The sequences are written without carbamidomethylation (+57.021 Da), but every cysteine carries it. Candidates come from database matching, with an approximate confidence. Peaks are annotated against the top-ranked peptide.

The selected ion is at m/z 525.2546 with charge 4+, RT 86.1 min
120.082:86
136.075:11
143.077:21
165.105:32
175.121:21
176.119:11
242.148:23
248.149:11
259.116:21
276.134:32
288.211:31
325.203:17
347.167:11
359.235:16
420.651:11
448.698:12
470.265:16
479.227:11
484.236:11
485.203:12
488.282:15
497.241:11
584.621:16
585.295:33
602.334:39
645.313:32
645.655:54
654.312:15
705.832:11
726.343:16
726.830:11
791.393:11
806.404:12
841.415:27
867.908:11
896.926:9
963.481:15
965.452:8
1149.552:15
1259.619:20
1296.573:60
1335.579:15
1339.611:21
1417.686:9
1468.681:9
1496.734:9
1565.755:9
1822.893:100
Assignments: 175.121 (y1+) | 359.235 (y3+) | 488.282 (y4+) | 602.334 (y5+) | 1339.611 (y11+) | 1468.681 (y12+) | 791.393 (y13++) | 1822.893 (y16+) | 276.134 (b2+) | 347.167 (b3+) | 1296.573 (b11+) | 470.265 (y4-H2O+) | 585.295 (y5-NH3+) | 867.908 (y15-NH3++) | 1149.552 (b10-H2O+) | 242.148 (int(LQ)) | 120.082 (imm(F))
Peptide: FQAAVLEELQELSNEALR and a potassium ion in place of a proton (+37.956 Da), position not fixed by the fragments
Match confidence: 0.90
Protein: F-actin-capping protein subunit alpha (CAPZA3, G2HI32)
Protein positions: 236-253
Measured neutral mass: 2096.989 Da

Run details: The study covers Pan troglodytes and Pongo pygmaeus. Sample details: material: sperm cells. Proteins were digested with trypsin. Measurements were performed with Orbitrap Fusion as the instrument.